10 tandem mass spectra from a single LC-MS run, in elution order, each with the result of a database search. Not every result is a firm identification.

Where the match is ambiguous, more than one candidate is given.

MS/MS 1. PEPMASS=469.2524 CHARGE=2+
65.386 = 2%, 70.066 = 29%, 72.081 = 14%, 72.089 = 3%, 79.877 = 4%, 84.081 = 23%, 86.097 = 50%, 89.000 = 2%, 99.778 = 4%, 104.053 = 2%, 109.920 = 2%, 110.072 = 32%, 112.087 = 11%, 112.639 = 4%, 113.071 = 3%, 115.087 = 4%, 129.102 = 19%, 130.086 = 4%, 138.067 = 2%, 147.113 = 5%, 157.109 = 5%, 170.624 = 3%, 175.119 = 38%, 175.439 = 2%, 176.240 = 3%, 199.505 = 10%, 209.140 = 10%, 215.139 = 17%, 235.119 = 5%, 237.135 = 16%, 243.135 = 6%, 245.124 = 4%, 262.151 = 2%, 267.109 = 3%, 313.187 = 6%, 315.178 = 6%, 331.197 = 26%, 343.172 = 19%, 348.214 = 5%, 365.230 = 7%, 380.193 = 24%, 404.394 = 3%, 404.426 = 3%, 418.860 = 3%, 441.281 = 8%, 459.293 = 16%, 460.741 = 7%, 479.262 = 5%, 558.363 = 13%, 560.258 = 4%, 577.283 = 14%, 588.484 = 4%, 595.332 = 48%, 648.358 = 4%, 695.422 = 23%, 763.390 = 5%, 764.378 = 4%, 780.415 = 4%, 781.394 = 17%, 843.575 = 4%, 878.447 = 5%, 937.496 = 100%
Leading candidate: RGEPHVSR
Estimated confidence: confident
Mods: none
Cleavages seen: 5 of 7
Protein match: Serine/threonine-protein phosphatase (C1LZY9)
Organism: Schistosoma mansoni
Neutral mass: 936.490 Da
Matched peaks: P immonium 70.066, V immonium 72.081, H immonium 110.072, R-NH3 immonium 112.087, y1-H2O 157.109, y1 175.119, y2-NH3 245.124, y2 262.151, a3 315.178, b3 343.172, precursor-NH3++ 460.741, b5-NH3 560.258, b5 577.283, y5 595.332, b7 763.390, y7-NH3 764.378, y7 781.394, precursor 937.496
Another precursor seems to contribute: IEHVKPSK, charge 2, m/z 469.28; its peaks: y1 147.113, b2 243.135, y3 331.197, b3 380.193, y4 459.293, b4 479.262, y5 558.363, y6 695.422

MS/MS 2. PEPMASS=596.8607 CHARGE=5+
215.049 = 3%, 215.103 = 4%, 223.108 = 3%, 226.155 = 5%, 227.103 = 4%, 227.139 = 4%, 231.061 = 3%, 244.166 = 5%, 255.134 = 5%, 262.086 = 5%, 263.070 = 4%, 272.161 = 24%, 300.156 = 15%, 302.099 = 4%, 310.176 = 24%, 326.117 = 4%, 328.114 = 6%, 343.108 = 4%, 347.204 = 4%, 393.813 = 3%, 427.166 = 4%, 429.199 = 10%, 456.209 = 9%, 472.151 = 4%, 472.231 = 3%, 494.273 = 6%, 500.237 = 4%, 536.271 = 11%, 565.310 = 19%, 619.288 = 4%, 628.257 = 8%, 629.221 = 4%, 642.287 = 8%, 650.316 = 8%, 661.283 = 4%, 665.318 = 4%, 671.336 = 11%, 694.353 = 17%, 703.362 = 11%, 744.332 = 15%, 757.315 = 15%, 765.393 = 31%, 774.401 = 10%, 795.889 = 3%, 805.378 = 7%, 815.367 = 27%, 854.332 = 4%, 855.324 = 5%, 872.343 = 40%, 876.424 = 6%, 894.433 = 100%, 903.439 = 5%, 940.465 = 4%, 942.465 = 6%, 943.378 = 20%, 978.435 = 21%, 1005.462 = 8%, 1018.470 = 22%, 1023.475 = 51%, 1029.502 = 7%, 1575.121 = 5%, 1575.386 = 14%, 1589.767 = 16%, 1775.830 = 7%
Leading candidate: KPDDWDDAM[+15.9949]DGEWERPQKDNPEYK
Estimated confidence: fairly confident
Mods: oxidation on M9
Cleavages seen: 11 of 23
Neutral mass: 2979.267 Da
Matched peaks: b2 226.155, int DDA 302.099, y2 310.176, int PDD 328.114, b4 456.209, int WER 472.231, y4 536.271, int PDDWD 629.221, b5 642.287, y5 650.316, b6 757.315, b7-H2O 854.332, b7 872.343, b8 943.378, y12 1589.767, y14 1775.830

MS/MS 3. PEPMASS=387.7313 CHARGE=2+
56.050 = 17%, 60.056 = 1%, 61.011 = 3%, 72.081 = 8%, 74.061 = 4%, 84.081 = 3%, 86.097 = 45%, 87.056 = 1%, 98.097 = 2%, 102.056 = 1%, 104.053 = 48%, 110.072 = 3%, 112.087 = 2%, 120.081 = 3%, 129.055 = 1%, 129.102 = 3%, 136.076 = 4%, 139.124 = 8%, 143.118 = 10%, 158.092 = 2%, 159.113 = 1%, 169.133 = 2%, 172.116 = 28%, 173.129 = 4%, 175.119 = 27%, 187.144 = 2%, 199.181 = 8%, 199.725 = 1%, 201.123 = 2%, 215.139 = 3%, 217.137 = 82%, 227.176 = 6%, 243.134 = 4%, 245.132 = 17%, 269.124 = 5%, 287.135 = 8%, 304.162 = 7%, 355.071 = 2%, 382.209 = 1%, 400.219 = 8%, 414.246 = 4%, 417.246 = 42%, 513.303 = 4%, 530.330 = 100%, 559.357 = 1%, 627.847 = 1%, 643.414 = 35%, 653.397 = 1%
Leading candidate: IMLGVNK
Estimated confidence: tentative
Neutral mass: 773.448 Da
Matched peaks: V immonium 72.081, K-NH3 immonium 84.081, L/I immonium 86.097, N immonium 87.056, M immonium 104.053, y1-H2O 129.102, a2 217.137, b2 245.132, y4-NH3 400.219, y4 417.246, y5-NH3 513.303, y5 530.330

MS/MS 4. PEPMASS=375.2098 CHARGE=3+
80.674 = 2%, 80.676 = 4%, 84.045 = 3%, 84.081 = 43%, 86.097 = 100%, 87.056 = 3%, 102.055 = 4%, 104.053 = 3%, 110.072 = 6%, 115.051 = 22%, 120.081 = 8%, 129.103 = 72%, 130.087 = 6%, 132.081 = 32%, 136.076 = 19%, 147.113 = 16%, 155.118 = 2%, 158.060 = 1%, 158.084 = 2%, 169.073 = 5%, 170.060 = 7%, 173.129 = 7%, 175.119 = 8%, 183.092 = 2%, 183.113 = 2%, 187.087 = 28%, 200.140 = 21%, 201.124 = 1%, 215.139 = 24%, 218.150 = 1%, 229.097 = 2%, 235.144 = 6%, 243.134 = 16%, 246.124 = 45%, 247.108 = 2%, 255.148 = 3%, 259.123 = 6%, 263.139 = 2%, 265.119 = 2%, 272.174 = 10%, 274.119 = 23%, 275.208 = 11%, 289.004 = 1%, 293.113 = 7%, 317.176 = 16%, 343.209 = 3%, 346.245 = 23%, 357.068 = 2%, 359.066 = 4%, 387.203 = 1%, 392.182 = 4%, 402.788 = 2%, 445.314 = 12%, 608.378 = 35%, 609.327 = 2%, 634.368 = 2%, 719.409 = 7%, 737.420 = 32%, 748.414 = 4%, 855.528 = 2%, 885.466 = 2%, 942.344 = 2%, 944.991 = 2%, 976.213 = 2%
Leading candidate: SWIEYVAKK
Estimated confidence: confident
Mods: none
Cleavages seen: 7 of 8
Protein match: Reticulocalbin-3 (A0A3Q0KPD3)
Organism: Schistosoma mansoni
Neutral mass: 1122.608 Da
Matched peaks: E-H2O immonium 84.045, K-NH3 immonium 84.081, L/I immonium 86.097, E immonium 102.055, y1-H2O 129.103, y1-NH3 130.087, Y immonium 136.076, y1 147.113, int AK 200.140, int IE-CO 215.139, int YV-CO 235.144, int IE 243.134, a2 246.124, int YV 263.139, int EY-CO 265.119, b2 274.119, y2 275.208, int EY 293.113, y3 346.245, b3 387.203, int EYV 392.182, y4 445.314, y5 608.378, y6-H2O 719.409, y6 737.420

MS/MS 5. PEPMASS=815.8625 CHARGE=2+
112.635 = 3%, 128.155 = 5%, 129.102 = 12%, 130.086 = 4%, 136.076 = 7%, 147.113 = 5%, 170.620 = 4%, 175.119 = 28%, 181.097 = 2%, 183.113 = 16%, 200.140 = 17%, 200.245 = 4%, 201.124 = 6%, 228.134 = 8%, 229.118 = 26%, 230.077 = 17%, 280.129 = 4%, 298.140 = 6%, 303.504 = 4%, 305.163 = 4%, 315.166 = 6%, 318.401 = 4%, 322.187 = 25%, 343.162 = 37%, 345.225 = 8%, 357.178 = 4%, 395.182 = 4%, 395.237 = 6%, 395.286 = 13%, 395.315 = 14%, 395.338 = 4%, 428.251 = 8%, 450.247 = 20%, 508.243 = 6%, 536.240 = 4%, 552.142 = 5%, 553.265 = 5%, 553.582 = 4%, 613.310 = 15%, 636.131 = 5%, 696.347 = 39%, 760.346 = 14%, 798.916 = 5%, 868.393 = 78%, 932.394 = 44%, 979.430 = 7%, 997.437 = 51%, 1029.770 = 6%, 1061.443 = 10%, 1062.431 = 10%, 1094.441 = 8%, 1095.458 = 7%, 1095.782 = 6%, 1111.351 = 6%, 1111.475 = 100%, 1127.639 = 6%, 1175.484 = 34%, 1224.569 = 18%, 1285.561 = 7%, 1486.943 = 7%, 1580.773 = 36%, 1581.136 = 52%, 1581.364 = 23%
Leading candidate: LDNLNEGDM[+15.9949]YQFR
Estimated confidence: confident
Mods: oxidation on M9
Cleavages seen: 10 of 12
Neutral mass: 1629.710 Da
Matched peaks: Y immonium 136.076, y1 175.119, a2 201.124, b2 229.118, y2-NH3 305.163, a3 315.166, y2 322.187, b3 343.162, int LNE 357.178, y3 450.247, b5-NH3 553.265, y4 613.310, y5-CH4SO 696.347, y5 760.346, y7-CH4SO 868.393, y7 932.394, y8-CH4SO 997.437, y8 1061.443, y9 1175.484, y10-CH4SO 1224.569

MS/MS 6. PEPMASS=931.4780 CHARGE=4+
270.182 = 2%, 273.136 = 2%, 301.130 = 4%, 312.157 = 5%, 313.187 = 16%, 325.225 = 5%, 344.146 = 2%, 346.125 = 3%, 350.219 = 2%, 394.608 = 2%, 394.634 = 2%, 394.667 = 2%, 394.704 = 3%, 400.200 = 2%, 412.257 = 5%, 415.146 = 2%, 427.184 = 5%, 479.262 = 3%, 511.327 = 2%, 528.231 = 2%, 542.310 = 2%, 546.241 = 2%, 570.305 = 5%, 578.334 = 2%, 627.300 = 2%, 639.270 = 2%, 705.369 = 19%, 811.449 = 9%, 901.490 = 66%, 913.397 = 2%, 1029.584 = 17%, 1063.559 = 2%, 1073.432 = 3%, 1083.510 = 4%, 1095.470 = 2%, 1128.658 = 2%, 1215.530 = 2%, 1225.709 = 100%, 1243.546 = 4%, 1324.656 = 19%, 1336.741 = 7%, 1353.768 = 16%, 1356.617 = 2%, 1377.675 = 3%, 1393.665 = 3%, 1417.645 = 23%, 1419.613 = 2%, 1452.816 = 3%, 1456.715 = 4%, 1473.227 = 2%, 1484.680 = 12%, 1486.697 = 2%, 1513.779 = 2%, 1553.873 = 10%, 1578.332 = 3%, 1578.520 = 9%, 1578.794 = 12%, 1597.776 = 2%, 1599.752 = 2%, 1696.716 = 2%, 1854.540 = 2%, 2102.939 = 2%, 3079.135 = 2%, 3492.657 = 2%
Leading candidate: LQAVVYHPSDDVC[+57.0215]LQTDEVTVQPVKPVPQAFSR
Estimated confidence: fairly confident
Mods: carbamidomethylation on C13
Cleavages seen: 15 of 32
Protein match: Protein CASC3 (A0A5K4F2I5)
Organism: Schistosoma mansoni
Neutral mass: 3721.883 Da
Matched peaks: int AVV 270.182, int YH-CO 273.136, int YH 301.130, b3 313.187, int PVK 325.225, int DEV 344.146, int TDE 346.125, int VYH 400.200, b4 412.257, int PSDD 415.146, b5 511.327, y6 705.369, b7 811.449, y8 901.490, y9 1029.584, y19++ 1063.559, y10 1128.658, y11 1225.709, b12 1324.656, y12-NH3 1336.741, y12 1353.768, y13 1452.816, y26++ 1456.715, b13 1484.680, y14 1553.873, b14 1597.776

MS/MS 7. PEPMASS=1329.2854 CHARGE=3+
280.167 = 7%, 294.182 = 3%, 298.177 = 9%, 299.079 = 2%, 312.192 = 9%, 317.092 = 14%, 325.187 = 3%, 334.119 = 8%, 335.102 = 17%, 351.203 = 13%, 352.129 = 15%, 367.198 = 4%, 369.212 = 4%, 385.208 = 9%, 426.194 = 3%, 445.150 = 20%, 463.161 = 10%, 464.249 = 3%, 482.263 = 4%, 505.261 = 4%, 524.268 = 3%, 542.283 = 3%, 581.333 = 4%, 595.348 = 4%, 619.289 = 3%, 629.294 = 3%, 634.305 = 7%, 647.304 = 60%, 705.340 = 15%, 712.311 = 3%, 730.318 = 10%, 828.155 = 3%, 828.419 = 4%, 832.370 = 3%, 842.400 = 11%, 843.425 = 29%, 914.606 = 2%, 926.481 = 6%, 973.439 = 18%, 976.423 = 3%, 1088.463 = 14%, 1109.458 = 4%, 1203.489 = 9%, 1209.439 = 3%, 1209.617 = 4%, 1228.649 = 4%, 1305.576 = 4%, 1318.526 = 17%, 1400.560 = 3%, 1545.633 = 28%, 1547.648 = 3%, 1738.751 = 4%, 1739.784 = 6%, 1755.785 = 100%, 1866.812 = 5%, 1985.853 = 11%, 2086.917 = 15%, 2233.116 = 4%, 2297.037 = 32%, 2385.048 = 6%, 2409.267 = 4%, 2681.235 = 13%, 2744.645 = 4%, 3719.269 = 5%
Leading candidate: C[+57.0215]SSQPGLTYDPVPSLSPITTEPINLDDDMHAEQTEK
Estimated confidence: confident
Mods: carbamidomethylation on C1
Cleavages seen: 18 of 35
Neutral mass: 3984.834 Da
Matched peaks: int PSL-H2O 280.167, int PVP 294.182, int PSL 298.177, int PIT 312.192, b3-H2O 317.092, int PIN 325.187, b3 335.102, int PGLT 369.212, int PSLS 385.208, b4-H2O 445.150, b4 463.161, int PSLSP 482.263, y4 505.261, int PITTE 542.283, int PVPSLS 581.333, int PSLSPI 595.348, y5 634.305, int PGLTYD 647.304, y6 705.340, b7-H2O 712.311, b7 730.318, y7 842.400, y8 973.439, b9-H2O 976.423, y9 1088.463, b10 1109.458, y10 1203.489, b12 1305.576, y11 1318.526, y13 1545.633, y15-NH3 1738.751, y15 1755.785, y16-H2O 1866.812, y17 1985.853, y18 2086.917, y20 2297.037, y24 2681.235

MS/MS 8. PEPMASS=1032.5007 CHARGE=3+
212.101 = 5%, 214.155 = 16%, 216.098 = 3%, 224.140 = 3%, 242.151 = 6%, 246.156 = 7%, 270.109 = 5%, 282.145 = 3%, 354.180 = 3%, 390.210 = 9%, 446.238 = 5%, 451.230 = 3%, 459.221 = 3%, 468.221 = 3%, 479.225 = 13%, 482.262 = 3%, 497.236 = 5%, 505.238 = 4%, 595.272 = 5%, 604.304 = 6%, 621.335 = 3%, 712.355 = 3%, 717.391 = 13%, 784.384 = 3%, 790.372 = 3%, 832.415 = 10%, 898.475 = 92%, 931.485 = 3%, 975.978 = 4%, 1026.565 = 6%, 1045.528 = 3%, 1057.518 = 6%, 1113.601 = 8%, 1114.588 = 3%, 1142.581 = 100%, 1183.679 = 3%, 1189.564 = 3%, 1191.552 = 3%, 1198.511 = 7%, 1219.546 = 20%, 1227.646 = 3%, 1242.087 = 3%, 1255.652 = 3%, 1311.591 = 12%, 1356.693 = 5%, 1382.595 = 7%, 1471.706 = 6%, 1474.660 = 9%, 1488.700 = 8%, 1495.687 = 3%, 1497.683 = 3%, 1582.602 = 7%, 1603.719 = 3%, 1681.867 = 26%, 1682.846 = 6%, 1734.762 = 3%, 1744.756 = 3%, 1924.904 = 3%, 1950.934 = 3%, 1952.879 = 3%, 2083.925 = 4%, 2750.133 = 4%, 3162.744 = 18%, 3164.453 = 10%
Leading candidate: AGFNNPDRAFEYLSSGNIPNVDIVDQSR
Estimated confidence: fairly confident
Mods: none
Cleavages seen: 12 of 27
Protein match: UV excision repair protein RAD23 (Rad23, A9CBJ4)
Organism: Schistosoma mansoni
Neutral mass: 3094.480 Da
Matched peaks: y3 390.210, y4 505.238, y5 604.304, y6 717.391, y7 832.415, y8 931.485, y9 1045.528, y10 1142.581, a11 1191.552, b11 1219.546, y11 1255.652, b12 1382.595, b13 1495.687
Another precursor seems to contribute: AATGGQAFPQC[+57.0215]VFDHWQIYPGDPLDENSKPGQAVAEAR, charge 4, m/z 1032.74; its peaks: y2 246.156, y4 446.238, y9 898.475, y10 1026.565, y11 1113.601, y12 1227.646, y13 1356.693, y14 1471.706

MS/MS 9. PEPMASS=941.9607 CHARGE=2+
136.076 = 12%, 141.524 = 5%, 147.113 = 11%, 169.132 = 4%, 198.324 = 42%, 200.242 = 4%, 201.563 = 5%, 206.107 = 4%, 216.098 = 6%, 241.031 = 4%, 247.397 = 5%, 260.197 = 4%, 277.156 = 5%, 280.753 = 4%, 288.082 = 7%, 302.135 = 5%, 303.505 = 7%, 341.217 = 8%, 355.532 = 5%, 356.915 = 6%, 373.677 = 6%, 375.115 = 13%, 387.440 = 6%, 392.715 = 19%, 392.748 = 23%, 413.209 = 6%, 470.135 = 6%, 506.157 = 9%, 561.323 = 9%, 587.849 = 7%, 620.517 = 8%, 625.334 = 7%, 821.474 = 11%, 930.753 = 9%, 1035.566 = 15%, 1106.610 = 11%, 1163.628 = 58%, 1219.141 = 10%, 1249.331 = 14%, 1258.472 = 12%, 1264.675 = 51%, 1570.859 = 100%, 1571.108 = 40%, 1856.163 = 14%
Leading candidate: MSDGDLTGAVDLFTEAIK
Estimated confidence: confident
Mods: none
Cleavages seen: 9 of 17
Protein match: Putative heat shock protein 70 (Hsp70)-interacting protein (G4VJJ1)
Organism: Schistosoma mansoni
Neutral mass: 1881.907 Da
Matched peaks: y1 147.113, y2 260.197, int DGD 288.082, int TEA 302.135, int SDGD 375.115, b5 506.157, y5 561.323, y7 821.474, y9 1035.566, y10 1106.610, y11 1163.628, y12 1264.675

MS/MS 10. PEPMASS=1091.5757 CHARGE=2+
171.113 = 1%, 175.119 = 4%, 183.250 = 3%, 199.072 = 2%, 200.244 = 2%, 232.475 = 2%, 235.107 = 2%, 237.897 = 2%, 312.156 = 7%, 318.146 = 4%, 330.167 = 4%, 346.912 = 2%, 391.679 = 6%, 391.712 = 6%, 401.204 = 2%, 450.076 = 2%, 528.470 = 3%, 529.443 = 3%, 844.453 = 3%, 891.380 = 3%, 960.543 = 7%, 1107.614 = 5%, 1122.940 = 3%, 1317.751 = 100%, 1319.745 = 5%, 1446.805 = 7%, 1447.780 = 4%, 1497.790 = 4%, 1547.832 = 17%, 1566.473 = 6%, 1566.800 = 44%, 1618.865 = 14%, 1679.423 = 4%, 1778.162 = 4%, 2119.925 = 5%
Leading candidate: ESLAYATEPLFTSLNSVLAR
Estimated confidence: fairly confident
Mods: none
Cleavages seen: 9 of 19
Neutral mass: 2181.137 Da
Matched peaks: y1 175.119, b2-H2O 199.072, int AY 235.107, b3-H2O 312.156, b3 330.167, b4 401.204, y9 960.543, y10 1107.614, y12 1317.751, y13 1446.805, y14 1547.832, y15 1618.865

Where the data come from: Origin (species): Schistosoma mansoni. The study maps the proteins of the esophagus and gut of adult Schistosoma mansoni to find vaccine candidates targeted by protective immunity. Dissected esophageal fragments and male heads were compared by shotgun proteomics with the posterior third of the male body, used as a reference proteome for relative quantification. Peptides were produced with trypsin as the protease.